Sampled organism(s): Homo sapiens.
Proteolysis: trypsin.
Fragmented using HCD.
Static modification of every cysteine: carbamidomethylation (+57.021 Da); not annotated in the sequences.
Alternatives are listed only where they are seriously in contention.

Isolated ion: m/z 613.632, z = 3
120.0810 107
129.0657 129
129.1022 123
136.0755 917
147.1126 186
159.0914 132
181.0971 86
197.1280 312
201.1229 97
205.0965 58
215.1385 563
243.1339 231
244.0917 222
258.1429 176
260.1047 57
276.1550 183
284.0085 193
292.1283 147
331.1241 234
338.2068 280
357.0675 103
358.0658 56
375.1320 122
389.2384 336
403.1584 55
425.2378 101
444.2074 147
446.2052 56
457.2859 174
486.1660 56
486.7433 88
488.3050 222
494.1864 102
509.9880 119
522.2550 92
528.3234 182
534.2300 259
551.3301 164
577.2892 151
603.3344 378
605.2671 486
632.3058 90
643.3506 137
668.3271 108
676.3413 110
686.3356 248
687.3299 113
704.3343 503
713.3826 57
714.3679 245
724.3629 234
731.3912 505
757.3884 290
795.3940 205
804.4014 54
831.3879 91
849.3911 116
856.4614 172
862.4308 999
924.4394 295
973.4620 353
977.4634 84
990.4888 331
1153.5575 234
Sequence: EILSDQYQMQDVLEK (prob. 99%)
Mods: none
Molecular formula: C79H127N19O29S
Bond coverage: 10 of 14
From protein: Spindle and centriole-associated protein 1 (SPICE1, Q8N0Z3)
Position in protein: 97-111
Taxon: Homo sapiens
Observed mass: 1837.874 Da
Order not fixed by the main ion series: E1-I2, L3-Q6
Peak assignments: 129.1022 is y1-H2O; 136.0755 is imm Y; 147.1126 is y1; 201.1229 is LS internal; 215.1385 is a2; 243.1339 is b2; 244.0917 is DQ internal; 258.1429 is y2-H2O; 260.1047 is QM internal; 276.1550 is y2; 292.1283 is QY internal; 331.1241 is SDQ internal; 338.2068 is b3-H2O; 375.1320 is MQD internal; 389.2384 is y3; 425.2378 is b4-H2O; 444.2074 is LSDQ internal; 486.7433 is y8-H2O++; 488.3050 is y4; 494.1864 is SDQY internal; 603.3344 is y5; 632.3058 is y10-H2O++; 668.3271 is b6-H2O; 686.3356 is b6; 713.3826 is y6-H2O; 714.3679 is y6-NH3; 731.3912 is y6; 831.3879 is b7-H2O; 849.3911 is b7; 862.4308 is y7; 973.4620 is y8-NH3; 977.4634 is b8; 990.4888 is y8; 1153.5575 is y9